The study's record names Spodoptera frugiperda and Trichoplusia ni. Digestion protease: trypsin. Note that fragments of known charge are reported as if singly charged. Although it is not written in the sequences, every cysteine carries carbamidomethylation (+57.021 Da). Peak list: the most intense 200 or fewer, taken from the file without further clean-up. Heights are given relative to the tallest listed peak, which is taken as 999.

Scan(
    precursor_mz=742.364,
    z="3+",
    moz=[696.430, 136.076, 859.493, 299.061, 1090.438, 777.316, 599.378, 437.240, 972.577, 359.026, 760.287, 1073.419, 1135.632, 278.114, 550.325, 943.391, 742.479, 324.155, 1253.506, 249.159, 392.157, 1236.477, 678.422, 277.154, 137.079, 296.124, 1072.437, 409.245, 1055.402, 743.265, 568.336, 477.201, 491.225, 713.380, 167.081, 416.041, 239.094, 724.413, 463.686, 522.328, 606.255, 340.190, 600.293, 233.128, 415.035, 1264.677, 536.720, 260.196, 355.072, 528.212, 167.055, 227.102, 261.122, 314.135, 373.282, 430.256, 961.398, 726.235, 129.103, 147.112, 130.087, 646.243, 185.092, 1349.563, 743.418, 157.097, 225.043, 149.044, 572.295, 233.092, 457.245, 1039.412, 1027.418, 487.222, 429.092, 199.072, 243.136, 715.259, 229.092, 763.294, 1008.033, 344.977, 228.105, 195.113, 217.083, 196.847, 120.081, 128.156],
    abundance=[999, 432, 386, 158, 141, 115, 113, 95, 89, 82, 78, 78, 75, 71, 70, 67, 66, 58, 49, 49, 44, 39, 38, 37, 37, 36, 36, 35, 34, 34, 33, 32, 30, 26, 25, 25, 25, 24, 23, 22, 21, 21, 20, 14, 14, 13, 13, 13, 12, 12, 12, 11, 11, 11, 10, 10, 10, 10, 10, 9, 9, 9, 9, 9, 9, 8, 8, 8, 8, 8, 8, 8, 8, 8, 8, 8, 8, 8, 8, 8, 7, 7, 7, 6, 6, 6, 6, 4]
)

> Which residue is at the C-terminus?
K (lysine).

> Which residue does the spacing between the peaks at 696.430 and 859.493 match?
The residue mass of tyrosine (Y) is 163.063, which matches the gap of 163.063.

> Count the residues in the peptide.
Number of residues: 19.

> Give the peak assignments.
129.103 [y1-H2O] | 130.087 [y1-NH3] | 136.076 [imm. Y] | 137.079 [imm. Y M+1] | 147.112 [y1] | 157.097 [int(PS-CO)] | 167.081 [int(PS-H2O)] | 185.092 [int(PS)] | 195.113 [int(PP)] | 199.072 [int(SE-H2O)] | 217.083 [int(SE)] | 227.102 [int(PE)] | 229.092 [int(NN)] | 233.128 [int(YP-CO)] | 243.136 [int(EI)] | 249.159 [int(YL-CO)] | 260.196 [y2] | 261.122 [int(YP)] | 277.154 [int(YL)] | 278.114 [b2] | 296.124 [int(PSE-H2O)] | 314.135 [int(PSE)] | 324.155 [int(PPE)] | 340.190 [int(PEI)] | 373.282 [y3] | 392.157 [b3] | 437.240 [int(PPEI)] | 477.201 [int(PSEY)] | 487.222 [int(YPPE)] | 491.225 [b4] | 550.325 [int(PPEIL)] | 599.378 [y5] | 606.255 [b5] | 646.243 [b6-NH3] | 678.422 [y6-H2O] | 696.430 [y6] | 760.287 [b7-NH3] | 777.316 [b7] | 859.493 [y7] | 943.391 [b9-H2O] | 961.398 [b9] | 972.577 [y8] | 1072.437 [b10-H2O] | 1073.419 [b10-NH3] | 1090.438 [b10] | 1135.632 [y9] | 1236.477 [b11-NH3] | 1253.506 [b11] | 1264.677 [y10] | 1349.563 [b12-NH3]

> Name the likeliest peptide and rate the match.
YNNVDGNPSEYLYPPEILK
Confidence: very strong, 99%

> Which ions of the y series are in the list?
y1, y2, y3, y5, y6, y7, y8, y9 and y10.

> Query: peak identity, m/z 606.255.
m/z 606.255 is b5: the first 5 residues (YNNVD), charge 1+.

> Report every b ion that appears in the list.
b2, b3, b4, b5, b7, b9, b10 and b11.